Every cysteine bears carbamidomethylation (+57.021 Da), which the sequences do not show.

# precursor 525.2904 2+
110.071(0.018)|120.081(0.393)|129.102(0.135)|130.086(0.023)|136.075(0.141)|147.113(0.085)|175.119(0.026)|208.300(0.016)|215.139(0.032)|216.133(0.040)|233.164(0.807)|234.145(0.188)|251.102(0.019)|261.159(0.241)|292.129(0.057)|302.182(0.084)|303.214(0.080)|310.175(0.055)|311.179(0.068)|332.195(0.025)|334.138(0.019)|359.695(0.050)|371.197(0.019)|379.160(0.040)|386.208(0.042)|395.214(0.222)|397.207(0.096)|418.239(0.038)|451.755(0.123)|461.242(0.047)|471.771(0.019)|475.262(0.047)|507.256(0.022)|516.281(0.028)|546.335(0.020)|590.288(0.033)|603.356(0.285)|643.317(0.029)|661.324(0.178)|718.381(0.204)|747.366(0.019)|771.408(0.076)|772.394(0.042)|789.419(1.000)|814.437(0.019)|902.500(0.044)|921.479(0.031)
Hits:
1. FIADGKDRK	99%
Mods: none
Precursor error: -0.3 ppm
Intensity explained: 76%
Source protein: Titin (TTN, Q8WZ42)
Organism: Homo sapiens
Measured neutral mass: 1048.566 Da
Residues whose order the peaks leave open: none
Ions assigned:
y(7)+ 789.42
a(2)+ 233.16
imm(F) 120.08
y(5)+ 603.36
b(2)+ 261.16
y(7)++ 395.21
y(6)+ 718.38
y(1)-H2O+ 129.10
y(8)++ 451.76
y(1)+ 147.11
y(5)++ 302.18
y(2)+ 303.21
y(7)-H2O+ 771.41
y(6)++ 359.70
y(8)+ 902.50
y(7)-H2O++ 386.21
y(7)-NH3+ 772.39
y(3)+ 418.24
precursor-H2O++ 516.28
b(3)+ 332.20
y(1)-NH3+ 130.09
y(4)+ 546.34
b(7)+ 747.37

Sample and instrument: Organism(s): Homo sapiens. Conditions of this sample: material: right atrium biopsy; clinical group: mitral valve regurgitation; fraction: 4. The proteins underwent trypsin digestion. Recorded with HCD fragmentation (instrument: Q Exactive).